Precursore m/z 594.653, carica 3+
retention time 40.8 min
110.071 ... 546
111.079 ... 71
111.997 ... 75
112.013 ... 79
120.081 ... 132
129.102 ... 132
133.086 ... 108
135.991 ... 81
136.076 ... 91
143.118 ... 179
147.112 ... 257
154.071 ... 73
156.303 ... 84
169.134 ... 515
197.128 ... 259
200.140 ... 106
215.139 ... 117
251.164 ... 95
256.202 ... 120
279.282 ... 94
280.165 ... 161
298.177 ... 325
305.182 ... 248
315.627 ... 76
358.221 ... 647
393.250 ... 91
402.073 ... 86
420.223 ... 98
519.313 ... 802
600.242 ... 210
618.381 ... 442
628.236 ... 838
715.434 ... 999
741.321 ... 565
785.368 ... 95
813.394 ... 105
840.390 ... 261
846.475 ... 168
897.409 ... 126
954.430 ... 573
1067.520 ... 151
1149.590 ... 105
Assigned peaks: 147.112 (y1 +K) | 305.182 (y3 +SA) | 519.313 (y5 +TL) | 618.381 (y6 +V) | 715.434 (y7 +P) | 358.221 (y7 2+) | 628.236 (b5) | 741.321 (b6 +L) | 840.390 (b7 +V) | 897.409 (b8 +G) | 954.430 (b9 +G) | 1067.520 (b10 +I) | 129.102 (y1-H2O) | 200.140 (y2-H2O) | 600.242 (a5) | 169.134 (int PV-CO) | 197.128 (int PV) | 215.139 (int TL) | 280.165 (int PVT-H2O) | 298.177 (int PVT) | 110.071 (imm(H)) | 120.081 (imm(F))
Sequence: (+26)-DSFDHLVGGIPVTLSAK (0.70); anything else (0.30)
Neutral mass: 1780.937 Da

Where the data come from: Digest: trypsin. The spectra were recorded on Q Exactive.